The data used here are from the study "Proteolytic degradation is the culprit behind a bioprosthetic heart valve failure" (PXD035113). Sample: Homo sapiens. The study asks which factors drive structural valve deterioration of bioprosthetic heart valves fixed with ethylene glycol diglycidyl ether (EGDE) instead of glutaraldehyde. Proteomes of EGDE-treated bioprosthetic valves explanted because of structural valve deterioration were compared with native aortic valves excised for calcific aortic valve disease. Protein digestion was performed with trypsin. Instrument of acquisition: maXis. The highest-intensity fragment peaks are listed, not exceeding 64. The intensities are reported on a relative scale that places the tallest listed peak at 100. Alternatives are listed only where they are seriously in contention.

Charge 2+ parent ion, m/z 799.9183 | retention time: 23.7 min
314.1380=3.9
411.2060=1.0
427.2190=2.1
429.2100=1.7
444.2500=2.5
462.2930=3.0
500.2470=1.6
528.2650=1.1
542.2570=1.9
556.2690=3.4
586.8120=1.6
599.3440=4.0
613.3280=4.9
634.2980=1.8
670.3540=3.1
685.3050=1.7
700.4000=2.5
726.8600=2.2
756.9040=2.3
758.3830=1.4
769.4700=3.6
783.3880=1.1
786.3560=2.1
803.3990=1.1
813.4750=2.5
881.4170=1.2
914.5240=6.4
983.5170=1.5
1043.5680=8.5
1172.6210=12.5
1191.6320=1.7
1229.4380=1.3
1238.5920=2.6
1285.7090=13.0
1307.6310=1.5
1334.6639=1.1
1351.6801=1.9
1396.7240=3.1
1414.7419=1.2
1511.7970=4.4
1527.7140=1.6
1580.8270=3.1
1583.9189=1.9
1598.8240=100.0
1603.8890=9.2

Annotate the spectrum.
462.2930 (y4), 599.3440 (y5), 700.4000 (y6), 813.4750 (y7), 914.5240 (y8), 1043.5680 (y9), 1172.6210 (y10), 586.8120 (y10++), 1285.7090 (y11), 1414.7419 (y12), 1511.7970 (y13), 314.1380 (b3), 427.2190 (b4), 556.2690 (b5), 685.3050 (b6), 786.3560 (b7), 1238.5920 (b11), 1351.6801 (b12), 726.8600 (b13++), 1396.7240 (y12-H2O), 881.4170 (b8-H2O), 528.2650 (a5), 1598.8240 (p)

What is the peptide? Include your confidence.
1. SPELEETLTHTITK, probability 99%